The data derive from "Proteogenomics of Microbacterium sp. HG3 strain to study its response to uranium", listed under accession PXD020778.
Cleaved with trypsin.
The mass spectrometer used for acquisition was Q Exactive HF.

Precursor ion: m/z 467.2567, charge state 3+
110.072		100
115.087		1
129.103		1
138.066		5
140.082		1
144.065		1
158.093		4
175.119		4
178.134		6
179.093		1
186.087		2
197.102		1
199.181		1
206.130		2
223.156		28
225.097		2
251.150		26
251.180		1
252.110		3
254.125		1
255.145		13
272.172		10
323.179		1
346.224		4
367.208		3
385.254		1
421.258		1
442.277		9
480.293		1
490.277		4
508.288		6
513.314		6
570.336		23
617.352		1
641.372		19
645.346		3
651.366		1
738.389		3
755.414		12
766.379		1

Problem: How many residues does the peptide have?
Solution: 14 residues long.

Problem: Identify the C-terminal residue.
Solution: R, that is, arginine.

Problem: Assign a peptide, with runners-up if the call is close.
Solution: HLLGSHNAGAGIPR
Confidence: confident, 99%
Close rivals: n/a

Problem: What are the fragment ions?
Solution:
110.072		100 [imm(H)]
115.087		1 [?]
129.103		1 [?]
138.066		5 [?]
140.082		1 [?]
144.065		1 [?]
158.093		4 [y1-17]
175.119		4 [y1]
178.134		6 [?]
179.093		1 [?]
186.087		2 [int NA]
197.102		1 [int SH-28]
199.181		1 [?]
206.130		2 [?]
223.156		28 [a2]
225.097		2 [int SH]
251.150		26 [b2]
251.180		1 [?]
252.110		3 [int HN]
254.125		1 [?]
255.145		13 [y2-17]
272.172		10 [y2]
323.179		1 [b6^2]
346.224		4 [b3-18]
367.208		3 [?]
385.254		1 [y3]
421.258		1 [b4]
442.277		9 [y4]
480.293		1 [a5]
490.277		4 [b5-18]
508.288		6 [b5]
513.314		6 [y5]
570.336		23 [y6]
617.352		1 [a6]
641.372		19 [y7]
645.346		3 [b6]
651.366		1 [?]
738.389		3 [y8-17]
755.414		12 [y8]
766.379		1 [?]

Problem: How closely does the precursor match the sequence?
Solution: The m/z should be 467.2566 in theory, so the error is +0.2 ppm.

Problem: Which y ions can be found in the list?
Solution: y1, y2, y3, y4, y5, y6, y7 and y8.

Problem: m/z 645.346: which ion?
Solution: m/z: 645.346 | Ion: b6 | Description: the first 6 residues (HLLGSH), charge 1+

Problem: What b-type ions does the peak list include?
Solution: b2, b4, b5 and b6.